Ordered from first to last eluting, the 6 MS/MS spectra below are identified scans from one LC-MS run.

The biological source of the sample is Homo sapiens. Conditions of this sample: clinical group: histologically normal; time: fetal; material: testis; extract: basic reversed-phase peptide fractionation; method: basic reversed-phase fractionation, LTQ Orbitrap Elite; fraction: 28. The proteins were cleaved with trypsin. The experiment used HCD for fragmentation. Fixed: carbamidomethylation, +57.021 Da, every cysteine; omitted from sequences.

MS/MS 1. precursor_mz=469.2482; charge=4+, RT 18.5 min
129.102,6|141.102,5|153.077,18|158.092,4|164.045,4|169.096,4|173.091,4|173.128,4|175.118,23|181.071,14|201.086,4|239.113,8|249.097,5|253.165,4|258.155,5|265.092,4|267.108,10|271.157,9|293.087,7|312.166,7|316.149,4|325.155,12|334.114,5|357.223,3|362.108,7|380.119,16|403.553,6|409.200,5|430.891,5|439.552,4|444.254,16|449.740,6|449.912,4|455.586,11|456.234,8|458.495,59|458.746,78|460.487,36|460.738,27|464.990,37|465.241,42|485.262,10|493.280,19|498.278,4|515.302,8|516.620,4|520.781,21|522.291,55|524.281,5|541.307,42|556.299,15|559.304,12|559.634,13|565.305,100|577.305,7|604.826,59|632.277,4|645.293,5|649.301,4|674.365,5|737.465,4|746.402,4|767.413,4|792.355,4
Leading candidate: (+43.01)-HESLRPAAGQSRPPTAR, probability 99%
Modified residues: carbamylation on the N-terminus; Calculated mass: 1872.9667 Da; Error: -1.6 ppm
Labelled peaks: PA-CO internal = 141.102, a1+ = 153.077, y1-NH3+ = 158.092, PA internal = 169.096, TA internal = 173.091, y1+ = 175.118, b1+ = 181.071, y5++ = 271.157, b5-NH3++ = 325.155, SLR internal = 357.223, y12+++ = 403.553, b7-NH3++ = 409.200, y4+ = 444.254, y13+++ = 455.586, precursor-NH3++++ = 464.990, precursor-NH3++++ isotope = 465.241, y9++ = 485.262, y14+++ = 493.280, y10++ = 520.781, y15+++ = 522.291, y5-NH3+ = 524.281, y5+ = 541.307, y11++ = 556.299, y16+++ = 565.305, y12++ = 604.826, b5-NH3+ = 649.301, y13-NH3++ = 674.365, y7-NH3+ = 767.413

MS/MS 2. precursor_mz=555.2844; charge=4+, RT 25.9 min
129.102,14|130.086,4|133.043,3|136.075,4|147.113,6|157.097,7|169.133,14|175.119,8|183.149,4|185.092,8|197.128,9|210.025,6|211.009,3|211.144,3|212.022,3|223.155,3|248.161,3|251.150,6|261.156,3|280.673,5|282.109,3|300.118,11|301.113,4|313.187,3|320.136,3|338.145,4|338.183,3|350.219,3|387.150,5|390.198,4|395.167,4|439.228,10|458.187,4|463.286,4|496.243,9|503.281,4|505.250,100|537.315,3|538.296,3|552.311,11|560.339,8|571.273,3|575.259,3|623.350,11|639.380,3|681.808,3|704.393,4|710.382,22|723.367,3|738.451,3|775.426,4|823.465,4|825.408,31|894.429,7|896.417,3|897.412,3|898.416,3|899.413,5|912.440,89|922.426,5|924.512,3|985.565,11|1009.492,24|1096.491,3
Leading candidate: AEHGPTCMVLHPLAGSPSKTK, probability 90%
Modified residues: only the fixed ones; Calculated mass: 2217.1034 Da; Error: +2.3 ppm
Labelled peaks: y1-H2O+ = 129.102, y1-NH3+ = 130.086, immonium C(cam) = 133.043, y1+ = 147.113, y2+ = 248.161, y5++ = 280.673, b3-H2O+ = 320.136, b3+ = 338.145, b4+ = 395.167, y4+ = 463.286, y5+ = 560.339, b6-H2O+ = 575.259, y7+ = 704.393, y8+ = 775.426, y10+ = 985.565, b10+ = 1096.491

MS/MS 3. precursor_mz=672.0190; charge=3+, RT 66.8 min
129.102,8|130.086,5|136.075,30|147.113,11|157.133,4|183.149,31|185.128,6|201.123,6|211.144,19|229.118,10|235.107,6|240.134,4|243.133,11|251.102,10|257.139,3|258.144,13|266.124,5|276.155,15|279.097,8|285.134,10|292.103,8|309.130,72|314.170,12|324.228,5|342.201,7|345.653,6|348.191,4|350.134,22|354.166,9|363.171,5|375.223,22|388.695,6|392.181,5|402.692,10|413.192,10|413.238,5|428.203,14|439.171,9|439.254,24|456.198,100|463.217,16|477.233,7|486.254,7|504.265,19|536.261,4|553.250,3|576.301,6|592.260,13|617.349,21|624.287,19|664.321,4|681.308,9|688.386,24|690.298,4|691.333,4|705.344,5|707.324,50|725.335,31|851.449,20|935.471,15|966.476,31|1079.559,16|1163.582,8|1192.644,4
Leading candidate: (+43.01)-QHFPATPLLDYALEVEK, probability 99%
Modified residues: carbamylation on the N-terminus; Calculated mass: 2013.0207 Da; Error: +7.2 ppm
Labelled peaks: y1-H2O+ = 129.102, y1-NH3+ = 130.086, immonium Y = 136.075, y1+ = 147.113, AL-CO internal = 157.133, PL-CO internal = 183.149, AL internal = 185.128, LD-CO internal = 201.123, PL internal = 211.144, LD internal = 229.118, YA internal = 235.107, LE internal = 243.133, DY-CO internal = 251.102, HF-CO internal = 257.139, y2-H2O+ = 258.144, y2+ = 276.155, DY internal = 279.097, HF internal = 285.134, b2-NH3+ = 292.103, b2+ = 309.130, ALE internal = 314.170, PLL internal = 324.228, LLD internal = 342.201, YAL internal = 348.191, DYA internal = 350.134, b6-H2O++ = 354.166, b6++ = 363.171, y3+ = 375.223, LDY internal = 392.181, b7-H2O++ = 402.692, ALEV internal = 413.238, a3+ = 428.203, b3-NH3+ = 439.171, PLLD internal = 439.254, b3+ = 456.198, LDYA internal = 463.217, YALE internal = 477.233, y4-H2O+ = 486.254, y4+ = 504.265, b4+ = 553.250, y5+ = 617.349, b5+ = 624.287, y6+ = 688.386, b6-H2O+ = 707.324, b6+ = 725.335, y7+ = 851.449, b8+ = 935.471, y8+ = 966.476, y9+ = 1079.559, b10+ = 1163.582, y10+ = 1192.644

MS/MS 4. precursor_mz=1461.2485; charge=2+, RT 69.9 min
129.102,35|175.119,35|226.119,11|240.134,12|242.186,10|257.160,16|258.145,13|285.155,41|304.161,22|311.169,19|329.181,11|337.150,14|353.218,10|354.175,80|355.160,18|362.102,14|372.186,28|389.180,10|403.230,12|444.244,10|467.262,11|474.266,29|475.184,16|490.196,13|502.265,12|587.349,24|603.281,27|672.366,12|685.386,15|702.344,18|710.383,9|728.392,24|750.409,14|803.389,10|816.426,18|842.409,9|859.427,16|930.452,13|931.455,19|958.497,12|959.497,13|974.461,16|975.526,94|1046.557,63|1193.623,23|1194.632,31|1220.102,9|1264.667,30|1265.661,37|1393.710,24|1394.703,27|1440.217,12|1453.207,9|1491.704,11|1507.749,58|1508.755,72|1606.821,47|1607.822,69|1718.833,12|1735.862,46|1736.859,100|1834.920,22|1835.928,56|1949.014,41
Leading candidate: (+43.01)-AGLSLKDMDLVEVNEAFAPQYLAVER, probability 99%
Modified residues: carbamylation on the N-terminus; Calculated mass: 2920.4641 Da; Error: +6.3 ppm
Labelled peaks: y1+ = 175.119, PQ internal = 226.119, GLS-H2O internal = 240.134, LK internal = 242.186, a3+ = 257.160, GLS internal = 258.145, b3+ = 285.155, y2+ = 304.161, b4-H2O+ = 354.175, DMD internal = 362.102, b4+ = 372.186, PQY internal = 389.180, y3+ = 403.230, SLKD internal = 444.244, b5-H2O+ = 467.262, y4+ = 474.266, DMDL internal = 475.184, KDMD internal = 490.196, PQYL internal = 502.265, y5+ = 587.349, PQYLAV internal = 672.366, b7-H2O+ = 710.383, b7+ = 728.392, y6+ = 750.409, b8-NH3+ = 842.409, b8+ = 859.427, y8-NH3+ = 958.497, y8-NH3+ isotope = 959.497, b9+ = 974.461, y8+ = 975.526, y9+ = 1046.557, y10+ = 1193.623, y10+ isotope = 1194.632, y11+ = 1264.667, y11+ isotope = 1265.661, y12+ = 1393.710, y12+ isotope = 1394.703, y13+ = 1507.749, y13+ isotope = 1508.755, y14+ = 1606.821, y14+ isotope = 1607.822, y15-NH3+ = 1718.833, y15+ = 1735.862, y16+ = 1834.920

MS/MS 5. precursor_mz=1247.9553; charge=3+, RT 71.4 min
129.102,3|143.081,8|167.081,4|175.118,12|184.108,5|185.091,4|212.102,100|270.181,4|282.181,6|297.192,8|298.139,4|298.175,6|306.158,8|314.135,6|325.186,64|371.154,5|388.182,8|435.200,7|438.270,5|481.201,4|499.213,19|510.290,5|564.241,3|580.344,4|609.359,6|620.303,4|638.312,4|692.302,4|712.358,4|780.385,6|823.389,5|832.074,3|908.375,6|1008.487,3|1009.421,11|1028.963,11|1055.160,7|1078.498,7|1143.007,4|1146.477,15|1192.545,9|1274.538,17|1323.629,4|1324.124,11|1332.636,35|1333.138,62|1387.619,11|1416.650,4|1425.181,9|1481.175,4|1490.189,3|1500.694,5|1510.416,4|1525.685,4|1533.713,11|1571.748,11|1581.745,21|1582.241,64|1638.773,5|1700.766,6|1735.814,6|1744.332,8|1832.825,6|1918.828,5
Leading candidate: (+43.01)-VIPNLPSEGQPALVEVHSMEALLQHTSEQEEMR, probability 90%
Modified residues: carbamylation on the N-terminus; Calculated mass: 3740.8138 Da; Error: +8.1 ppm
Labelled peaks: b1+ = 143.081, y1+ = 175.118, PAL internal = 282.181, LPS internal = 298.175, y2+ = 306.158, PSE internal = 314.135, IPN internal = 325.186, PSEG internal = 371.154, y3+ = 435.200, IPNL internal = 438.270, PSEGQ internal = 499.213, PALVE internal = 510.290, y4+ = 564.241, b5+ = 580.344, PALVEV internal = 609.359, PNLPSE internal = 638.312, y5+ = 692.302, y7+ = 908.375, y8+ = 1009.421, y9+ = 1146.477, y10+ = 1274.538, y23-H2O++ = 1323.629, y23-NH3++ = 1324.124, y23++ = 1332.636, y23++ isotope = 1333.138, y11+ = 1387.619, y25-NH3++ = 1416.650, y25++ = 1425.181, y26-NH3++ = 1481.175, y12+ = 1500.694, y13+ = 1571.748, y28++ = 1581.745, y28++ isotope = 1582.241, y14+ = 1700.766

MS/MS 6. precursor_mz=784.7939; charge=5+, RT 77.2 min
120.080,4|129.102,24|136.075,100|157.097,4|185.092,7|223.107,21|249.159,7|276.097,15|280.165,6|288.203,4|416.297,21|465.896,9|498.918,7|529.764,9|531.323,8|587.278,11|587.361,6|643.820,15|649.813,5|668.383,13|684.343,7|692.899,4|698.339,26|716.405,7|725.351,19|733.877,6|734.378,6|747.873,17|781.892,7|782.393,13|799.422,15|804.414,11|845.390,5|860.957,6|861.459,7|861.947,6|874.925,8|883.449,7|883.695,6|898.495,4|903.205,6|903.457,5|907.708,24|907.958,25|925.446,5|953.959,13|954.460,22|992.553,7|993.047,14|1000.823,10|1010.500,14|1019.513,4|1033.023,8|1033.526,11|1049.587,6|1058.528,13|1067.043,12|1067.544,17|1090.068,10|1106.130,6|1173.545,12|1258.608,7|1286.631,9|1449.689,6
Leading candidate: (+43.01)-SYPSLTTKVEESGEHVILGTGELYLDCVMHDLRK, probability 90%
Modified residues: carbamylation on the N-terminus; Calculated mass: 3918.9132 Da; Error: +5.1 ppm
Labelled peaks: y1-H2O+ = 129.102, immonium Y = 136.075, PS-CO internal = 157.097, PS internal = 185.092, b2-H2O+ = 276.097, y3+ = 416.297, y8++ = 529.764, y4+ = 531.323, y9++ = 587.278, y10++ = 643.820, y5+ = 668.383, y11++ = 725.351, y12++ = 781.892, y6-NH3+ = 782.393, y6+ = 799.422, y14++ = 874.925, y7+ = 898.495, b8-H2O+ = 903.457, y15++ = 925.446, y16++ = 953.959, y16++ isotope = 954.460, y17++ = 1010.500, y8+ = 1058.528, y18++ = 1067.043, y18++ isotope = 1067.544, y9+ = 1173.545, b33+++ = 1258.608, y10+ = 1286.631, y11+ = 1449.689